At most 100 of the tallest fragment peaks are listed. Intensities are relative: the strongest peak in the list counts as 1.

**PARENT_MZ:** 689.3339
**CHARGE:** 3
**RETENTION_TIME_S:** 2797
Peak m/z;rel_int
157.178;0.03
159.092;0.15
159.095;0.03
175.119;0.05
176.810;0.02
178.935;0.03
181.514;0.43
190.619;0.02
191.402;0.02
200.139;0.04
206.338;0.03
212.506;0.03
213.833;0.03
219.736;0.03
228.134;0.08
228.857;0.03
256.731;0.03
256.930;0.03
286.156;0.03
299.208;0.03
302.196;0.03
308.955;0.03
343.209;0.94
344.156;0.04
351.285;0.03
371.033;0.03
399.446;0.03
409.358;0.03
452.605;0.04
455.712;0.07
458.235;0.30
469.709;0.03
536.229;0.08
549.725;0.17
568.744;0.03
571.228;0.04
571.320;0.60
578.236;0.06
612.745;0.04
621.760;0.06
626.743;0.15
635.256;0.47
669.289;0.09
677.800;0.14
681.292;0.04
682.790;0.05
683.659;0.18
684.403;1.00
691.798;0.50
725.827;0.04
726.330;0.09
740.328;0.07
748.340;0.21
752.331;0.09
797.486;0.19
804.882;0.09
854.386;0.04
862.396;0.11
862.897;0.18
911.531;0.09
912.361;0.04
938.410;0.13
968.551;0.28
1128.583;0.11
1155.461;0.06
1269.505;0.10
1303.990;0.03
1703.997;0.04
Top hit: GADKHGDAWC(+57.02)GNILIDPAR
Match probability: 99%
Formula: C88H136N28O28S
Error: -0.0 ppm
Explained intensity: 76%
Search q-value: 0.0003
Protein match: Uncharacterized protein (CHLRE_14g612250v5, A0A2K3CXB9)
Residues: 238-256
Organism: Chlamydomonas reinhardtii
Precursor neutral mass: 2064.980 Da
Residues the ladder does not order: G1-D7, P17-A18
Assignments: 175.119 y1 +R, 343.209 y3 +PA, 458.235 y4 +D, 571.320 y5 +I, 684.403 y6 +L, 797.486 y7 +I, 911.531 y8 +N, 968.551 y9 +G, 1128.583 y10 +C(+57.02), 681.292 b7, 752.331 b8 +A, 938.410 b9 +W, 469.709 b9(2+), 549.725 b10(2+) +C(+57.02), 1155.461 b11 +G, 578.236 b11(2+), 1269.505 b12 +N, 635.256 b12(2+), 691.798 b13(2+) +I, 748.340 b14(2+) +L, 804.882 b15(2+) +I, 862.396 b16(2+) +D, 626.743 b12-17(2+), 682.790 b13-18(2+), 683.659 precursor-17(3+), 200.139 internal NI-28, 228.134 internal NI, 159.092 W immonium, 862.897 b16(2+) isotope

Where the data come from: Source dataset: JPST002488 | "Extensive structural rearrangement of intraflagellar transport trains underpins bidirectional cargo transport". Sample from Chlamydomonas reinhardtii. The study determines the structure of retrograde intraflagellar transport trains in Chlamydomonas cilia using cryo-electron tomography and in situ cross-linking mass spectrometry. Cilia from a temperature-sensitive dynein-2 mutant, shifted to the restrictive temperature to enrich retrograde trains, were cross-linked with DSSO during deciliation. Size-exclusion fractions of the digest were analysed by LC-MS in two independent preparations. Protein digestion was performed with trypsin. MS/MS acquired on Orbitrap Eclipse.